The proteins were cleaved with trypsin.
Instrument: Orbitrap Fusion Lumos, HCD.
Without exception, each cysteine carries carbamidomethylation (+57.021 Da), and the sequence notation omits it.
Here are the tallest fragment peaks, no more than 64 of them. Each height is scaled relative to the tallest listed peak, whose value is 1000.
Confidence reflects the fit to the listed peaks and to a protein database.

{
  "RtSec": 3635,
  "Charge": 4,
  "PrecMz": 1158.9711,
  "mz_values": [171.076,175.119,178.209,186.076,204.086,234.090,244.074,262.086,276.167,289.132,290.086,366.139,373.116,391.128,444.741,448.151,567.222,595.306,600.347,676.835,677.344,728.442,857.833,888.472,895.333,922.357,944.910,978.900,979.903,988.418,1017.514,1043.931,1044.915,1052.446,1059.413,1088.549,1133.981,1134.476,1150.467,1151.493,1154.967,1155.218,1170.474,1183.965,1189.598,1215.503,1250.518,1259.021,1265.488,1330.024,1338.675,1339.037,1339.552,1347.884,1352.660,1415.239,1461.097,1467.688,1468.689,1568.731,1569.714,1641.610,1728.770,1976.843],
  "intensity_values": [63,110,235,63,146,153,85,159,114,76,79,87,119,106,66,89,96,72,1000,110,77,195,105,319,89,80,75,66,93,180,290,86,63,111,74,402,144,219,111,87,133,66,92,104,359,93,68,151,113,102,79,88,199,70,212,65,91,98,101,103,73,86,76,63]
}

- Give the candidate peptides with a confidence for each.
  CTEGFNADKKCQCDELCSYYQSCCTDYTAECKPQVTR (almost certain)

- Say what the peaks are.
  y1: 175.119
y2: 276.167
y5: 600.347
y6: 728.442
y7: 888.472
y7 2+: 444.741
y8: 1017.514
y9: 1088.549
y10: 1189.598
y10 2+: 595.306
y11: 1352.660
y11 2+: 676.835
y12: 1467.688
y13: 1568.731
y14: 1728.770
y15 2+: 944.910
y16 2+: 988.418
y17 2+: 1052.446
y18 2+: 1133.981
y19 2+: 1215.503
y20 2+: 1259.021
y21 2+: 1339.037
b2: 262.086
b3: 391.128
b4: 448.151
b8: 895.333
b14 2+: 857.833
b15 2+: 922.357
b16 2+: 978.900
b19 2+: 1183.965
b20 2+: 1265.488
y16-NH3 2+: 979.903
y17-NH3 2+: 1043.931
y20-NH3 2+: 1250.518
y21-H2O 2+: 1330.024
b2-H2O: 244.074
b3-H2O: 373.116
b10-NH3: 1134.476
a2: 234.090
internal KC: 289.132
y12 iso1: 1468.689

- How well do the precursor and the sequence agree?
  The m/z should be 1158.9704 in theory, so the error is +0.6 ppm.

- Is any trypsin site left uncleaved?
  Missed cleavages: 2; C-terminal to K9 and K10.

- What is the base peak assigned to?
  That's y5 at m/z 600.347, in other words the last 5 residues (PQVTR), charge 1+.

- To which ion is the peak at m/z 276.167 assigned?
  That peak, m/z 276.167, is y2: the last 2 residues (TR), charge 1+.